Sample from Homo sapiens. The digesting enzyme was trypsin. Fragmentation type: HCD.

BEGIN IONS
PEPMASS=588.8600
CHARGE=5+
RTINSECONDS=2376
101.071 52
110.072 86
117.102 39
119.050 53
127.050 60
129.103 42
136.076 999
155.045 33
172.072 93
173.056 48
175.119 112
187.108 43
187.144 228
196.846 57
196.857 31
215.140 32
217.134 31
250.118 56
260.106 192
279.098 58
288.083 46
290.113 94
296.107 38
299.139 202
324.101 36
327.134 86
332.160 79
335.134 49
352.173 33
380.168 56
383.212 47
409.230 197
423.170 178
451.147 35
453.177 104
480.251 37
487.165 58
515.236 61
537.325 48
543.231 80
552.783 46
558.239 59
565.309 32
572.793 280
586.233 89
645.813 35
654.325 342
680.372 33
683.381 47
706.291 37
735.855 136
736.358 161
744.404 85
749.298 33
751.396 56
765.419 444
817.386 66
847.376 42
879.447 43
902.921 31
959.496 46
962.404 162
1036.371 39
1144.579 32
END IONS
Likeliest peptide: VC(cam)YYYDGDVGNYYYGQGHPMKPHR via the M+1 peak
Match probability: 0.90
Mods: carbamidomethylation on C2
Monoisotopic mass: 2938.2592 Da
Backbone bonds with an ion: 15 of 23
Protein: Histone deacetylase 1 (HDAC1, Q13547)
Position in protein: 11-34
Taxon: Homo sapiens
Observed mass: 2939.264 Da (M+1 peak)
Order not fixed by the main ion series: V1-C2, D6-D8, G10-N11, G15-Q16, G17-H18, P19-M20, P22-H23
Labelled peaks: 101.071 [Q immonium], 110.072 [H immonium], 136.076 [Y immonium], 172.072 [int GN], 173.056 [int DG], 175.119 [y1], 260.106 [b2], 279.098 [int YD], 288.083 [int DGD], 296.107 [int C(cam)Y-CO], 299.139 [int YY-CO], 324.101 [int C(cam)Y], 327.134 [int YY], 335.134 [int GNY], 380.168 [int GQGH], 383.212 [y6(2+)], 409.230 [y3], 423.170 [b3], 451.147 [int YDGD], 480.251 [y8(2+)], 487.165 [int C(cam)YY], 537.325 [y4], 558.239 [a4], 572.793 [y10(2+)], 586.233 [b4], 645.813 [y11-NH3(2+)], 654.325 [y11(2+)], 735.855 [y12(2+)], 736.358 [y12(2+) isotope], 749.298 [b5], 765.419 [y6], 817.386 [y13(2+)], 902.921 [y15(2+)], 959.496 [y8], 1036.371 [b8], 1144.579 [y10]